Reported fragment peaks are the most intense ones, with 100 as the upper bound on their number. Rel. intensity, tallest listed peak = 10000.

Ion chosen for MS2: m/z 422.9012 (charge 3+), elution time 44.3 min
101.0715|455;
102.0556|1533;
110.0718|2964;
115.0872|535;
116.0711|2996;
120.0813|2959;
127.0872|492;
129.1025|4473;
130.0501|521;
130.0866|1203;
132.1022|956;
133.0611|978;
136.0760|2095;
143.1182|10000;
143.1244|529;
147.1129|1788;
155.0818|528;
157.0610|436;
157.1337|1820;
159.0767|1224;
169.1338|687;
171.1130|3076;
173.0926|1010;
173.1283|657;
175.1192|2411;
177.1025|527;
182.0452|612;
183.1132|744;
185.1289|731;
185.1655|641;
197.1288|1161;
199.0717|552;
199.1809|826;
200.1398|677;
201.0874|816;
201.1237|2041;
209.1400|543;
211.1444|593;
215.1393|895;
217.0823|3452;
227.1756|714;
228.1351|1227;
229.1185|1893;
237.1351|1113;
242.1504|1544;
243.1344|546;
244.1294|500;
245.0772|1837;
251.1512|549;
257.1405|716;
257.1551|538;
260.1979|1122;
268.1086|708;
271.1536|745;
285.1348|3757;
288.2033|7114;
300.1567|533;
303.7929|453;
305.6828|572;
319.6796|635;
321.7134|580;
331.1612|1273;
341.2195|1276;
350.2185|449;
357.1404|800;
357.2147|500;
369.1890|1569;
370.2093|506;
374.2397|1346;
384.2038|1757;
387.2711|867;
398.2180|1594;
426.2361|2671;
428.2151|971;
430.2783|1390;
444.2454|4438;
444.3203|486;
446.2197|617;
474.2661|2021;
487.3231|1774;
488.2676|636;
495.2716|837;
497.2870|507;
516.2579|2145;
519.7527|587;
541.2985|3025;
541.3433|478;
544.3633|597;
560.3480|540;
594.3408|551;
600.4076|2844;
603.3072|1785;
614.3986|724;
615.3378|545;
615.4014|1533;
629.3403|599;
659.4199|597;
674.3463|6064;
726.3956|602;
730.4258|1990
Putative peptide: SDKLPPIFHVN
P(correct): 99%
Could also be: nothing close
Chemical formula: C59H91N15O16 | Precursor error: +3.9 ppm | Explained intensity: 17% | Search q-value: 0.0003 | From protein: phosphoenolpyruvate carboxykinase (GTP) (LOC116303070, A0A6P8IMW7) | Observed mass: 1265.682 Da
Peak identities:
133.0611: y1
369.1890: y3
516.2579: y4
629.3403: y5
726.3956: y6
331.1612: b3
444.2454: b4
541.2985: b5
271.1536: b5++
319.6796: b6++
426.2361: b4-H2O
110.0718: imm H
120.0813: imm F

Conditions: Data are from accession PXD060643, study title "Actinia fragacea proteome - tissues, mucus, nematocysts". Taxonomy: Actinia fragacea. The protease used was trypsin. Instrument: Q Exactive HF; fragmentation: HCD.